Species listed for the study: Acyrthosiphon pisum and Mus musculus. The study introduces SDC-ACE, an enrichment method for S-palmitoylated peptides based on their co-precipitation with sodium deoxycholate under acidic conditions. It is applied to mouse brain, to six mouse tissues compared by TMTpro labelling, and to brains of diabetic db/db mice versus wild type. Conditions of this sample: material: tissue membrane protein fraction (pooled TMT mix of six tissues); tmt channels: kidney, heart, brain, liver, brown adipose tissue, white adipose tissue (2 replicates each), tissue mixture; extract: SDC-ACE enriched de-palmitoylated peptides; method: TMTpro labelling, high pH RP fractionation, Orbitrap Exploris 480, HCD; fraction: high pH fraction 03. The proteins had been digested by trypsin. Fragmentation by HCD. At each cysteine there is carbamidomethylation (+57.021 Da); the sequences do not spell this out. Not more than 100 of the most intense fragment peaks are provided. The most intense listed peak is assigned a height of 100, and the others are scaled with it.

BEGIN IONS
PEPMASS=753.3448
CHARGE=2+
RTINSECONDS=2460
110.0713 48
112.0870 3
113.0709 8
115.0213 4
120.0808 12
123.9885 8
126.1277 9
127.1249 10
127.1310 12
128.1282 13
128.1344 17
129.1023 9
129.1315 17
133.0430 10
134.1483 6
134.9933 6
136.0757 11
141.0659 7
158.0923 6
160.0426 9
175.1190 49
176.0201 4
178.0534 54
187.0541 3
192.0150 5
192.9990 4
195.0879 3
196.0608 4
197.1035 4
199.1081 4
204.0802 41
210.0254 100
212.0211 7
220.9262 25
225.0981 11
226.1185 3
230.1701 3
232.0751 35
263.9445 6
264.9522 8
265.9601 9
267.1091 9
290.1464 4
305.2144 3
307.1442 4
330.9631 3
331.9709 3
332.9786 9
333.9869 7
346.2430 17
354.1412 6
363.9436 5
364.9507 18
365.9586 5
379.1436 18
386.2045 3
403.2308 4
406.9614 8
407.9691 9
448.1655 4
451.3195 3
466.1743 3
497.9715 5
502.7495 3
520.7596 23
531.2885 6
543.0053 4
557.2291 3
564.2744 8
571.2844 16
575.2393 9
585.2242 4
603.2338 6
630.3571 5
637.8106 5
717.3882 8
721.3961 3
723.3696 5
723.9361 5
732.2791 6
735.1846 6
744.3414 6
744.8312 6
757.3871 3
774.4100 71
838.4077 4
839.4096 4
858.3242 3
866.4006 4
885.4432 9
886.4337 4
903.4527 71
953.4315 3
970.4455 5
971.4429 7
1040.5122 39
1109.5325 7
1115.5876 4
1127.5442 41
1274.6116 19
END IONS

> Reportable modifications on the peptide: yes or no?
No modifications to list.

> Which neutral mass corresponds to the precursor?
In daltons, 1504.675, from (m/z − 1.00728) × 2.

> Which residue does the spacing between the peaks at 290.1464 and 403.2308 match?
It works out to 113.0844, which fits leucine or isoleucine (L/I) (residue mass 113.0841).

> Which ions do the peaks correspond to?
175.1190: y1
290.1464: y2
403.2308: y3
531.2885: y4
630.3571: y5
717.3882: y6
774.4100: y7
903.4527: y8
1040.5122: y9
520.7596: y9++
1127.5442: y10
564.2744: y10++
1274.6116: y11
637.8106: y11++
232.0751: b2
379.1436: b3
466.1743: b4
603.2338: b5
732.2791: b6
158.0923: y1-NH3
386.2045: y3-NH3
757.3871: y7-NH3
885.4432: y8-H2O
886.4337: y8-NH3
1109.5325: y10-H2O
448.1655: b4-H2O
585.2242: b5-H2O
858.3242: b8-H2O
133.0430: a1
204.0802: a2
575.2393: a5
744.3414: p-H2O++
744.8312: p-NH3++
197.1035: SH-CO internal
225.0981: SH internal
267.1091: HE internal
354.1412: SHE internal
110.0713: immonium H
112.0870: immonium R-NH3
120.0808: immonium F

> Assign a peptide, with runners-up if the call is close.
CAFSHEGSVQLDR (99%)

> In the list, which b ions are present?
b2, b3, b4, b5 and b6.